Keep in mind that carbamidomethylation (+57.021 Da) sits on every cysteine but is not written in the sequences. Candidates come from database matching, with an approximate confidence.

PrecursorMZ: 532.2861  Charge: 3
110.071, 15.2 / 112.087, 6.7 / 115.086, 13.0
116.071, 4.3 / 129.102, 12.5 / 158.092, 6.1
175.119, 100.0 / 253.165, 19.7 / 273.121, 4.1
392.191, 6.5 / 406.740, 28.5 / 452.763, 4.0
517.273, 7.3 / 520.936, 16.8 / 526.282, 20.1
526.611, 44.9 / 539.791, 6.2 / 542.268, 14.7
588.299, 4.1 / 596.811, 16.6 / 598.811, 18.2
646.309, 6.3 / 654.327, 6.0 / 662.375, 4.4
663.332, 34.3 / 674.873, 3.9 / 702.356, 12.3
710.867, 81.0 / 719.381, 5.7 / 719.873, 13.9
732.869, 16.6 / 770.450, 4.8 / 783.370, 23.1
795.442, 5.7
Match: IRELGSRHENLDR [almost certain, 99%]
Modified residues: none
Calculated mass: 1593.8336 Da
Protein match: DUF465 domain-containing protein (CCNA_03400, A0A0H3CD62)
Species: Caulobacter vibrioides
Order taken from the database: I1-R2, G5-R7, L11-D12
Peak assignments:
- 175.12: y1
- 710.87: b12^2
- 526.61: parent-17^3
- 663.33: y11^2
- 406.74: b7^2
- 783.37: y6
- 526.28: parent-18^3
- 253.17: b2-17
- 598.81: y10^2
- 732.87: y12-17^2
- 596.81: b10^2
- 110.07: immonium H
- 542.27: y9^2
- 702.36: b12-17^2
- 517.27: y4
- 112.09: immonium R-17
- 392.19: y6^2
- 646.31: y5
- 539.79: b9^2
- 158.09: y1-17
- 654.33: y11-18^2
- 795.44: b7-17
- 588.30: b10-17^2
- 273.12: y2-17

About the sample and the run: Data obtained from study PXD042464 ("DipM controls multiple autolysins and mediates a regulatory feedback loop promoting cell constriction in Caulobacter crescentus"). Species of origin: Caulobacter vibrioides. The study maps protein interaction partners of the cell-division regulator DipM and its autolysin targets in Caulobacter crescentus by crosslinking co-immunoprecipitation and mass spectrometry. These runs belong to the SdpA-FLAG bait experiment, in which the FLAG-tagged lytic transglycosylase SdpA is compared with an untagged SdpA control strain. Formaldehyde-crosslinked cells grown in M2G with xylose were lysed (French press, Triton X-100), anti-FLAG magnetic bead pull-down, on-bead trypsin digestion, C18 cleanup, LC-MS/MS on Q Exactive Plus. The sample: strain: NA1000 derivative; material: cells; extract: anti-FLAG co-immunoprecipitation after formaldehyde crosslinking. The proteins had been digested by trypsin. MS instrument: Q Exactive Plus | fragmentation: HCD.